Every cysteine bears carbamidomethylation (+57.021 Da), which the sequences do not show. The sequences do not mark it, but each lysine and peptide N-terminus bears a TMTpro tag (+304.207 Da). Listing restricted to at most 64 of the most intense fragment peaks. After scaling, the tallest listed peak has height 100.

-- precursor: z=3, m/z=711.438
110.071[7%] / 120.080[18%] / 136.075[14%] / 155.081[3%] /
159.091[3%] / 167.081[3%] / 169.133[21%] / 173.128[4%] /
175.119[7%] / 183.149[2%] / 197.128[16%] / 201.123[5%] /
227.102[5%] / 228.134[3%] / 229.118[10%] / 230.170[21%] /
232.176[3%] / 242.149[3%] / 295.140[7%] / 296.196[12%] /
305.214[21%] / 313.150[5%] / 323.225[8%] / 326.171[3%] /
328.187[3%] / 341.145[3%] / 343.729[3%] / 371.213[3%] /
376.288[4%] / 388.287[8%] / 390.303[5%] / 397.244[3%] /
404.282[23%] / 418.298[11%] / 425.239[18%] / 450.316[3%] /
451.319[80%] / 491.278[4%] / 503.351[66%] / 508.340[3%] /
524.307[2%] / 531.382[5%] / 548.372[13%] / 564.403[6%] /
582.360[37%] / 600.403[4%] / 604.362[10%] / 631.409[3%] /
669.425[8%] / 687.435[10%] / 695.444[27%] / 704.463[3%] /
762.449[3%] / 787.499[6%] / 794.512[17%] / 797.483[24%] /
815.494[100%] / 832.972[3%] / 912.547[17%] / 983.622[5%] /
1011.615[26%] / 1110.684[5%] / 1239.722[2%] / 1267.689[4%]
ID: VVPSQPVVEVVLMK
Assignment confidence: 99%
Modifications: only the fixed ones; Formula: C86[13C]14H172N18[15N]4O25S; Residues whose order the peaks leave open: none
Peak annotations: 169.133 is int. VP-28; 197.128 is int. VP; 201.123 is int. VE-28; 229.118 is int. VE; 295.140 is int. PSQ-18; 296.196 is int. PVV; 305.214 is cleaved tag; 313.150 is int. PSQ; 328.187 is int. VVE; 376.288 is a1; 404.282 is b1; 425.239 is int. PVVE; 451.319 is y1; 503.351 is b2; 524.307 is int. PVVEV; 582.360 is y2; 600.403 is b3; 669.425 is b4-18; 687.435 is b4; 695.444 is y3; 787.499 is a5; 794.512 is y4; 797.483 is b5-18; 815.494 is b5; 912.547 is b6; 983.622 is a7; 1011.615 is b7; 1110.684 is b8; 1239.722 is b9

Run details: The sample comes from Mus musculus. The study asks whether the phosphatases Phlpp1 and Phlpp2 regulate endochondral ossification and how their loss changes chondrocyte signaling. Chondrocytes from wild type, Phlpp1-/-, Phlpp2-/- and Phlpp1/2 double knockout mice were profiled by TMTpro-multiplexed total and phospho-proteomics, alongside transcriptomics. Experimental condition: material: chondrocytes; extract: total protein (unenriched); fraction: 03. For digestion, trypsin was used. The spectra were recorded on Orbitrap Fusion Lumos.